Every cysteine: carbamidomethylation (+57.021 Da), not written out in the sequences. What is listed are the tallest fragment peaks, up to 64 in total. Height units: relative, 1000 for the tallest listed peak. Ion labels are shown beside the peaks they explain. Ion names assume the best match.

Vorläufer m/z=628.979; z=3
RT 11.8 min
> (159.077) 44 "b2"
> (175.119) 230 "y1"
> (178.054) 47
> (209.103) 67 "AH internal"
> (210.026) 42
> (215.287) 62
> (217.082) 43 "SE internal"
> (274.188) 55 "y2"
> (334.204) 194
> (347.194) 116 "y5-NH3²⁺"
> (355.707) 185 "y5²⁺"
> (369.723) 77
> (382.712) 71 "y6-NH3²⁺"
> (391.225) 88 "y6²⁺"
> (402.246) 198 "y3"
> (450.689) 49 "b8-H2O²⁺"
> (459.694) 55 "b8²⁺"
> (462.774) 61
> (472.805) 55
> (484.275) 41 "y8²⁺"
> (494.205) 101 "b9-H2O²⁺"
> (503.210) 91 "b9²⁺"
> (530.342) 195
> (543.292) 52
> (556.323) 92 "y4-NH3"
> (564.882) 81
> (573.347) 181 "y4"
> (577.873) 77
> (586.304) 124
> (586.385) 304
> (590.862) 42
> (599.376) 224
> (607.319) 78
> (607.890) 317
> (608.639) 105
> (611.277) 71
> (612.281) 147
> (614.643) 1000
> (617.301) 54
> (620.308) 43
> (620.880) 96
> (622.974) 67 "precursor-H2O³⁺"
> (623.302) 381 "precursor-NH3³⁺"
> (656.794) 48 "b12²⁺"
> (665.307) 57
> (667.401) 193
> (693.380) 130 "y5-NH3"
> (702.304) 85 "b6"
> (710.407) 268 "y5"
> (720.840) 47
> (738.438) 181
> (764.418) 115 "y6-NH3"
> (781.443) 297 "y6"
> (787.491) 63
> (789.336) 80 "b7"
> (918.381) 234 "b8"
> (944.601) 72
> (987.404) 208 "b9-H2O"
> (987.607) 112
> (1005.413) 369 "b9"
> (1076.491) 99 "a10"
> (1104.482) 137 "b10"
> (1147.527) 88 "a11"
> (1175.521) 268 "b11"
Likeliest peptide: ASEREESESVAHK[Carbamyl]QVR (fairly high, 90%)
Modifications: carbamylation on K13
Molecular formula: C75H125N27O30
Theoretical neutral mass: 1883.9086 Da
Share of listed intensity explained: 52%
Protein match: Glutamyl-tRNA reductase (hemA, A0A0S4KVN9)
Residues: 443-458
Organism: Candidatus Nitrospira

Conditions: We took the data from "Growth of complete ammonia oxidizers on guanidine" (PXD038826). Source organism: Candidatus Nitrospira inopinata. Cleaved with trypsin. Instrument: Q Exactive HF; fragmentation: HCD.